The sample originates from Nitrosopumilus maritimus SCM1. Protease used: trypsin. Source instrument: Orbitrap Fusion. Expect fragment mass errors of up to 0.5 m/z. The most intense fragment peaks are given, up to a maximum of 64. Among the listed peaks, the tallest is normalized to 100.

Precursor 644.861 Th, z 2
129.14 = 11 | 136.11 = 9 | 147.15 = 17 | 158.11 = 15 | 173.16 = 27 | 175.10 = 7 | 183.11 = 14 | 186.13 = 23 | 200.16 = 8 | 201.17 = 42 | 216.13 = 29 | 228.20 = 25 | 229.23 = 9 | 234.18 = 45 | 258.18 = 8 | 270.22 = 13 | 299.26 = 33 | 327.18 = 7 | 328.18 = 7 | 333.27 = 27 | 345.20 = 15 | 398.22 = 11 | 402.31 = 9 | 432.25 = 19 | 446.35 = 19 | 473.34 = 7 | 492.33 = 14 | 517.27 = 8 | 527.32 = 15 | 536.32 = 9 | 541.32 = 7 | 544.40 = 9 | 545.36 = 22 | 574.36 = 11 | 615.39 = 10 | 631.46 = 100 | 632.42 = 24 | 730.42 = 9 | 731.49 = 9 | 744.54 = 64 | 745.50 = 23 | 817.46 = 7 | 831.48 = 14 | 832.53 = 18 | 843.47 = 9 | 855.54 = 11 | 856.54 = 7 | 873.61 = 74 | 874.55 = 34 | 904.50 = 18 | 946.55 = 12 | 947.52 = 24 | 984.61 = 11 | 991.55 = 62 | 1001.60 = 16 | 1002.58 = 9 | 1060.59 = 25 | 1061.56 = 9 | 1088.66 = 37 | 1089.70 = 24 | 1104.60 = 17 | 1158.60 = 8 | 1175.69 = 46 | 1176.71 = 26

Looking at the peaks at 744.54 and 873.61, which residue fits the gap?
Observed 129.07, residue mass 129.04, matched to glutamate (E).

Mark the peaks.
129.14 [y1-H2O] | 147.15 [y1] | 173.16 [a2] | 183.11 [b2-H2O] | 201.17 [b2] | 234.18 [y2] | 270.22 [b3-H2O] | 333.27 [y3] | 398.22 [b4-H2O] | 446.35 [y4] | 517.27 [a5] | 527.32 [b5-H2O] | 545.36 [b5] | 574.36 [y5] | 631.46 [y6] | 632.42 [y6 M+1] | 744.54 [y7] | 745.50 [y7 M+1] | 843.47 [b8] | 855.54 [y8-H2O] | 873.61 [y8] | 874.55 [y8 M+1] | 984.61 [y9-NH3] | 1001.60 [y9] | 1002.58 [y9 M+1] | 1088.66 [y10] | 1089.70 [y10 M+1] | 1158.60 [y11-NH3] | 1175.69 [y11] | 1176.71 [y11 M+1]

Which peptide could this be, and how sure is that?
#1 ISSQEIGQIVSK, probability 99%

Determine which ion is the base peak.
The peak at m/z 631.46 belongs to y6, i.e. the last 6 residues (GQIVSK), charge 1+.